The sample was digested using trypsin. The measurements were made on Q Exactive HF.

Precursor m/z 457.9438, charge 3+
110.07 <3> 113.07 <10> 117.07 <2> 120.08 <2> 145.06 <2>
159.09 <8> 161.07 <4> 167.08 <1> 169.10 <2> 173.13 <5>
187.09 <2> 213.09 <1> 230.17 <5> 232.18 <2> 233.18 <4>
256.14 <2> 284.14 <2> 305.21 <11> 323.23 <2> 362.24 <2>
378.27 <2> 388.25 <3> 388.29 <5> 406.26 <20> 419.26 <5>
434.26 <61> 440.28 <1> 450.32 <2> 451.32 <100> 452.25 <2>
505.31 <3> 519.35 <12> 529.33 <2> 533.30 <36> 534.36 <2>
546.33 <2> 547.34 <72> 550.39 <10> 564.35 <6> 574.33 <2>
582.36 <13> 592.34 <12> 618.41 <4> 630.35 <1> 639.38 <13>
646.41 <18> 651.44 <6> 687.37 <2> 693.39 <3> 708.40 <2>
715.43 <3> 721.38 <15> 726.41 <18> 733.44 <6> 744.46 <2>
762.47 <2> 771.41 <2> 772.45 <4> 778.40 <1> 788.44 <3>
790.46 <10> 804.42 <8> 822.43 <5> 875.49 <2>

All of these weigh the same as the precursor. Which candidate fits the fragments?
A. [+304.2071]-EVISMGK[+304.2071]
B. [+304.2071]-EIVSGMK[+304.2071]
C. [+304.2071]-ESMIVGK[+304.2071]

B = [+304.2071]-EIVSGMK[+304.2071]. The number of matched b and y ions is 6 for A, 9 for B and 2 for C.

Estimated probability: 0.99
Explained peaks: 117.07 (SG-28 internal); 145.06 (SG internal); 305.21 (whole tag); 406.26 (a1); 434.26 (b1); 451.32 (y1); 519.35 (a2); 529.33 (b2-18); 547.34 (b2); 564.35 (y2-18); 582.36 (y2); 618.41 (a3); 639.38 (y3); 646.41 (b3); 708.40 (y4-18); 715.43 (b4-18); 726.41 (y4); 733.44 (b4); 762.47 (a5); 772.45 (b5-18); 790.46 (b5)